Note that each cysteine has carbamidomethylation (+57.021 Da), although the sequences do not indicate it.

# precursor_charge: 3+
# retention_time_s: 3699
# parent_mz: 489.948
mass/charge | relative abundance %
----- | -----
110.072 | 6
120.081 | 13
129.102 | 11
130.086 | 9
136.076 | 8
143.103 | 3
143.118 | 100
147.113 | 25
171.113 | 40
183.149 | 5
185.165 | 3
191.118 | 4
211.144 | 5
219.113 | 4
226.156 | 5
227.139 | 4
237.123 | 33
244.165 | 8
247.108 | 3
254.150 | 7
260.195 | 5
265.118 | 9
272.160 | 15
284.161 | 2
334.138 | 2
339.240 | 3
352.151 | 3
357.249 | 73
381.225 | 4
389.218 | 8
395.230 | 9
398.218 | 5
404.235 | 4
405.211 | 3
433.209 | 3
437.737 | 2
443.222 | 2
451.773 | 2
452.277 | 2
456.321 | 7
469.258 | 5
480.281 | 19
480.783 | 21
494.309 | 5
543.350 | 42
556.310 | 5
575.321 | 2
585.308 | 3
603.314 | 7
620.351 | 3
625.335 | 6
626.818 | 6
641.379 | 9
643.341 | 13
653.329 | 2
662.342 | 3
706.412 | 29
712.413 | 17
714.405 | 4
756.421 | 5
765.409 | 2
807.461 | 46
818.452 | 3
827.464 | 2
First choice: KGAEGLSIAFLHPK
How sure: confident, 99%
Other candidates: none in contention
PTMs: none
Explained intensity: 21%
From protein: Methylmalonyl-CoA epimerase (mce, A0AB37MDU6)
Organism: Bacteroides intestinalis
Neutral mass: 1466.822 Da
Order not shown by the fragments: K1-G5
Peaks accounted for: immonium H at 110.072, b3-H2O++ at 120.081, y1-H2O at 129.102, y1-NH3 at 130.086, y1 at 147.113, y3++ at 191.118, y2-H2O at 226.156, y2-NH3 at 227.139, y2 at 244.165, y3 at 381.225, b5 at 443.222, y4 at 494.309, b6 at 556.310, b7-H2O at 625.335, y5 at 641.379, b7 at 643.341, y6 at 712.413, b8 at 756.421, b9 at 827.464
Probable second peptide in the scan: GLTYSVPLK (2+, m/z 489.29): b2 at 171.113, y2 at 260.195, b3 at 272.160, y3 at 357.249, y4 at 456.321, y5 at 543.350, y6 at 706.412, y7 at 807.461

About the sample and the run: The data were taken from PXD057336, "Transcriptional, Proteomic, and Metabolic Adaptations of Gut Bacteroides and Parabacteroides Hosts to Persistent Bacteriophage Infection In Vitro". The peptides result from digestion with trypsin. Precursors were fragmented using HCD; instrument: Orbitrap Exploris 480.